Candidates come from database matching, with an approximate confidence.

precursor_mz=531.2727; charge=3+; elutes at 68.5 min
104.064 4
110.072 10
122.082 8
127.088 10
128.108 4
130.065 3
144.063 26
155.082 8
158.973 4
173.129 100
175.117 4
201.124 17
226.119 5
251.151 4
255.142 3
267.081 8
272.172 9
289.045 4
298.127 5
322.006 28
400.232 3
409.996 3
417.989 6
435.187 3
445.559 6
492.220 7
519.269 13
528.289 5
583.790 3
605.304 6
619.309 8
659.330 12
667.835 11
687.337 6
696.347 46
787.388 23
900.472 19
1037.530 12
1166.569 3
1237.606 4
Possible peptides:
1) SLGPAEHLQMQQPR (prob. 0.99)
Modifications: none | Formula: C67H110N22O21S | Calculated monoisotopic mass: 1590.7937 Da | Explained intensity: 74% | Bond coverage: 12 of 13 | Precursor neutral mass: 1590.796 Da | Order not fixed by the main ion series: S1-L2
Peak annotations: a2 at 173.129 | y12 2+ at 696.347 | y6 at 787.388 | y7 at 900.472 | b2 at 201.124 | y8 2+ at 519.269 | y8 at 1037.530 | y5 at 659.330 | y11 2+ at 667.835 | internal GP-CO at 127.088 | immonium H at 110.072 | y2 at 272.172 | internal GP at 155.082 | y10 2+ at 619.309 | y12-H2O 2+ at 687.337 | y11 3+ at 445.559 | y4 at 528.289 | internal QP at 226.119 | y1 at 175.117 | y10 at 1237.606 | internal HL at 251.151 | y3 at 400.232 | y9 at 1166.569 | y9 2+ at 583.790 | y2-NH3 at 255.142

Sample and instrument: The sample is from Arabidopsis thaliana. Recorded for this sample: strain: Col-0; extract: GFP-Trap immunoprecipitate, on-bead tryptic digest. The enzyme used for digestion was trypsin. Acquisition was done on Orbitrap Exploris 480.